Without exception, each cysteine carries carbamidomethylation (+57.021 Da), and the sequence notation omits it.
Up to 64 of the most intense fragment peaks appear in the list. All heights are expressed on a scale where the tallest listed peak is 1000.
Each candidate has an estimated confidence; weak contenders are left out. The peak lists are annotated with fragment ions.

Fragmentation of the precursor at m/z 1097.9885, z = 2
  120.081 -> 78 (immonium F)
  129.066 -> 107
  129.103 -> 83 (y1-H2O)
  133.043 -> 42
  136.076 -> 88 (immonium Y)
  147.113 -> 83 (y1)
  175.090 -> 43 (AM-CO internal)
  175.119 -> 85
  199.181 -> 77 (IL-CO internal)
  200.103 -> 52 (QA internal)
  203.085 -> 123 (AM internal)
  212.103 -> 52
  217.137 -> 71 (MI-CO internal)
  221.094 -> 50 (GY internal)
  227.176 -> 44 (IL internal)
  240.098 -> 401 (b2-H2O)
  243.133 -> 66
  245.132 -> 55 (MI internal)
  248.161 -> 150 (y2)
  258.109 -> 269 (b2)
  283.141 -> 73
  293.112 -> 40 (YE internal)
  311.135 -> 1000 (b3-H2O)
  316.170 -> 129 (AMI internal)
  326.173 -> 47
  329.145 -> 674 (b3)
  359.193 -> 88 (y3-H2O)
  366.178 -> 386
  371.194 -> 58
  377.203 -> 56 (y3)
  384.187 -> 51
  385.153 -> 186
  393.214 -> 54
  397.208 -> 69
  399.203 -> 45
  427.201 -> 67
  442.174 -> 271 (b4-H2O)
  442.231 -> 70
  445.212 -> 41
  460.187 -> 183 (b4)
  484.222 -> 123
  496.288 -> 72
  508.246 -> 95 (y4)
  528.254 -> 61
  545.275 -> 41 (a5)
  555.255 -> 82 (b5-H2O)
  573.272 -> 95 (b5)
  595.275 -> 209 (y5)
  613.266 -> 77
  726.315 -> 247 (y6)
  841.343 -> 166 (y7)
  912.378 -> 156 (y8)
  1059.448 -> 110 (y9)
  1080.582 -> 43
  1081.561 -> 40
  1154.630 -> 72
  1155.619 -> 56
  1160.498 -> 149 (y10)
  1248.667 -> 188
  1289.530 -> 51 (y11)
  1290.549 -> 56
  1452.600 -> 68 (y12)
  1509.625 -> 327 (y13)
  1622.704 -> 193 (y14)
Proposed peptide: EQAMILGYETFADMSMETK (99%)
Modifications: none | Theoretical neutral mass: 2193.9632 Da | Precursor error: -0.4 ppm | Matched intensity: 73% | Bond coverage: 17 of 18 | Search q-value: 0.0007 | Neutral mass: 2193.962 Da | Order not fixed by the main ion series: E1-Q2

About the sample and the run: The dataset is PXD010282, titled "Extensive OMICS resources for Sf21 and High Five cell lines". The study covers Spodoptera frugiperda and Trichoplusia ni. Recorded for this sample: strain: Sf21; material: cells; extract: tryptic peptides, high pH reversed-phase prefractionated; method: MaxQuant Andromeda peak list, HCD FTMS. The proteins underwent trypsin digestion. Multiply charged fragments may be listed at their singly charged m/z, since the data were charge-deconvoluted.